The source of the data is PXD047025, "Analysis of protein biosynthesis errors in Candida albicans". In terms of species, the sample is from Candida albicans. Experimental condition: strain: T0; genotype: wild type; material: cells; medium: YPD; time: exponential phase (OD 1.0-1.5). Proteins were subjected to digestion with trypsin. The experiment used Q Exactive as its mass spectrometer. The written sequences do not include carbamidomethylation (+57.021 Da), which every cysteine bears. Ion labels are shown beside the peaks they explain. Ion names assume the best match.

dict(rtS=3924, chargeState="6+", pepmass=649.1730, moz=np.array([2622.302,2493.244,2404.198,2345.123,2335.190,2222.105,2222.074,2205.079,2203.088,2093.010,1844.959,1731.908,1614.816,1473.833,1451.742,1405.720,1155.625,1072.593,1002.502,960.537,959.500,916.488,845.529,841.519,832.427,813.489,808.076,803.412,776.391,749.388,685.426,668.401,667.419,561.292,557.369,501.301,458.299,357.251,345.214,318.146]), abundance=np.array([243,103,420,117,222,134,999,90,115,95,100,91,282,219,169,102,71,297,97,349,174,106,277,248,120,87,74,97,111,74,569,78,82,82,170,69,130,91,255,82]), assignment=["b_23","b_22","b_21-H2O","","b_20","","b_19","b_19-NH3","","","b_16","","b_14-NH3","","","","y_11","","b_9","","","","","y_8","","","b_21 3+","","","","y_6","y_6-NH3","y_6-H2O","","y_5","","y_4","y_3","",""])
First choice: KSSTFHSNLKFEKPVNFDDISAEIGEQGVQVTLPK
Confidence in the match: 0.90
Other contenders: none found
Monoisotopic mass: 3888.9898 Da
Bond coverage: 13 of 34
Protein match: Small heat shock protein 21 (HSP21, Q5AHH4)
Location: 135-169
Taxon: Candida albicans
Order not shown by the fragments: K1-L9, K10-N16, F17-D19, G25-Q27, G28-V29, L33-K35